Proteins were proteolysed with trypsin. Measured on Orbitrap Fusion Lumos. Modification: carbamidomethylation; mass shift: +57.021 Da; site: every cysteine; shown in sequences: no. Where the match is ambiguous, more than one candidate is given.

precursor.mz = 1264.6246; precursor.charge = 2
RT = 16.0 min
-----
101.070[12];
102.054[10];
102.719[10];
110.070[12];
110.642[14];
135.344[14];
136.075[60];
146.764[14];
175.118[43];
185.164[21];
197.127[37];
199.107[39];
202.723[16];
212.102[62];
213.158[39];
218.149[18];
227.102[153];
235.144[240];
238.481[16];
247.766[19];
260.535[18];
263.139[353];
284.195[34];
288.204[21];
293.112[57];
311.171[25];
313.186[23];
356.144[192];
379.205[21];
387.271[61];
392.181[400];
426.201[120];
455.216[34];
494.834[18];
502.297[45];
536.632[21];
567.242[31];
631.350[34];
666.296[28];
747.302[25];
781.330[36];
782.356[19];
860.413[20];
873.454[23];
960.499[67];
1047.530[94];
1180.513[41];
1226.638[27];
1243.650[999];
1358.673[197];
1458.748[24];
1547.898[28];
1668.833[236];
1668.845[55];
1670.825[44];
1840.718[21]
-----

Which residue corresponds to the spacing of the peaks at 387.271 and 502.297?
A residue mass of 115.027, that of aspartate (D), matches the observed gap of 115.026.

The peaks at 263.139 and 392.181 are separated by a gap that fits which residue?
Delta = 129.042; match: glutamate (E) (residue mass 129.043).

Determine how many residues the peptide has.
The peptide has 22 residues.

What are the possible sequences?
VYEIPEEPNVDPVSSLEEDVIR
Posterior probability: 99%

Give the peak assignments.
102.054: imm(E)
136.075: imm(Y)
175.118: y1
185.164: internal-VI-CO
197.127: internal-PV
199.107: internal-PE-CO
212.102: internal-PN
213.158: internal-VI
227.102: internal-PE
235.144: a2
263.139: b2
288.204: y2
293.112: internal-YE
311.171: internal-PNV
356.144: internal-PEE
387.271: y3
392.181: b3
426.201: internal-PNVD
502.297: y4
567.242: internal-PEEPN
960.499: y8
1047.530: y9
1226.638: y11-NH3
1243.650: y11
1358.673: y12
1668.845: y15